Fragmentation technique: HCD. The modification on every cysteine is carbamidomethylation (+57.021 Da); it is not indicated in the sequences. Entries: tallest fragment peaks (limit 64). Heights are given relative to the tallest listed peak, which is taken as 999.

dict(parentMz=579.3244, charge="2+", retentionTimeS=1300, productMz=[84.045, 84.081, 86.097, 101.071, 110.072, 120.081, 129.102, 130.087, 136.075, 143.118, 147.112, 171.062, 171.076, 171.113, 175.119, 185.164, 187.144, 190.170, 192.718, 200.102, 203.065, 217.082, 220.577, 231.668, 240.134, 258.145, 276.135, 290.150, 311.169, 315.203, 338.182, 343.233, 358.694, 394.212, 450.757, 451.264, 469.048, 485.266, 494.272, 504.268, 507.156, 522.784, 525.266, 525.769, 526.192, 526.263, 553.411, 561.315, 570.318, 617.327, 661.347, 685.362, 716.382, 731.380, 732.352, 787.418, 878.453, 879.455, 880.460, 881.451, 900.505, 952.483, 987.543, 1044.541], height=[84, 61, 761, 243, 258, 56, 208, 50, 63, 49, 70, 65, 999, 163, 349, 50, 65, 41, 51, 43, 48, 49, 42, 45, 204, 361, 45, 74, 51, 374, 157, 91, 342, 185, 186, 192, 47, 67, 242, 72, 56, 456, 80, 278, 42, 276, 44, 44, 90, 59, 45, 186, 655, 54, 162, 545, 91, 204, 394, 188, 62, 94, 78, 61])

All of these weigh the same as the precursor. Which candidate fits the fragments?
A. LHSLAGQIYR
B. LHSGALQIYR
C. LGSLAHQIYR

Best fit: C
Count of matched b and y ions: 5 for A, 5 for B and 15 for C.

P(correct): 99%
Annotated peaks: 84.05 = immonium Q-NH3 | 86.10 = immonium L/I | 101.07 = immonium Q | 110.07 = immonium H | 136.08 = immonium Y | 143.12 = a_2 | 171.11 = b_2 | 175.12 = y_1 | 240.13 = b_3-H2O | 258.15 = b_3 | 338.18 = y_2 | 358.69 = y_5(2+) | 394.21 = y_6(2+) | 450.76 = y_7(2+) | 451.26 = y_3 | 485.27 = y_8-H2O(2+) | 494.27 = y_8(2+) | 522.78 = y_9(2+) | 561.32 = b_6-H2O | 570.32 = parent-H2O(2+) | 716.38 = y_5 | 787.42 = y_6 | 900.51 = y_7 | 987.54 = y_8 | 1044.54 = y_9